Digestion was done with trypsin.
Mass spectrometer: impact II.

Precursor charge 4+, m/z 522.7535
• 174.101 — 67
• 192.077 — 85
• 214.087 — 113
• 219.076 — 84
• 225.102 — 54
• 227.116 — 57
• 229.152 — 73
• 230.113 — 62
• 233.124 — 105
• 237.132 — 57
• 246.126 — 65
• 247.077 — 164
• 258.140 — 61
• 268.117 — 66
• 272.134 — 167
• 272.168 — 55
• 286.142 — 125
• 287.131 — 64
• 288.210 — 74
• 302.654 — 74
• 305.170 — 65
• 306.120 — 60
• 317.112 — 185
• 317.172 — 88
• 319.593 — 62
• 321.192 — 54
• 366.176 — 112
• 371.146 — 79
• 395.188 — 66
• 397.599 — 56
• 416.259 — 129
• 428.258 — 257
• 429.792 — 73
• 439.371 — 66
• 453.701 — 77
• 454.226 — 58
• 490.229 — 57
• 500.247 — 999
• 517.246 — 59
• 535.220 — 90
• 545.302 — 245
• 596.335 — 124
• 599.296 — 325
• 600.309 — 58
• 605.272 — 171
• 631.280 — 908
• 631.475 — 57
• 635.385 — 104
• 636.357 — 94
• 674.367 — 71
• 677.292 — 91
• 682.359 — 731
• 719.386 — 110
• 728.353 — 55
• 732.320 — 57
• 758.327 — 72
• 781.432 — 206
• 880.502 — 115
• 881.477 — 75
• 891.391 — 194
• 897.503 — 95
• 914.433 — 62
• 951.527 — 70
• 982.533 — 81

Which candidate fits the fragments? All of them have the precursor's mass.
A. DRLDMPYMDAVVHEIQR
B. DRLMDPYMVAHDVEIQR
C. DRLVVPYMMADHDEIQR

Choice A (DRLDMPYMDAVVHEIQR).

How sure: 0.99
Peak assignments: {"416.259": "y(3)", "545.302": "y(4)", "682.359": "y(5)", "781.432": "y(6)", "880.502": "y(7)", "951.527": "y(8)", "599.296": "y(10)++", "454.226": "y(11)+++", "272.134": "b(2)", "500.247": "b(4)", "631.280": "b(5)", "728.353": "b(6)", "891.391": "b(7)", "237.132": "internal VH", "366.176": "internal VHE", "677.292": "internal PYMDAV"}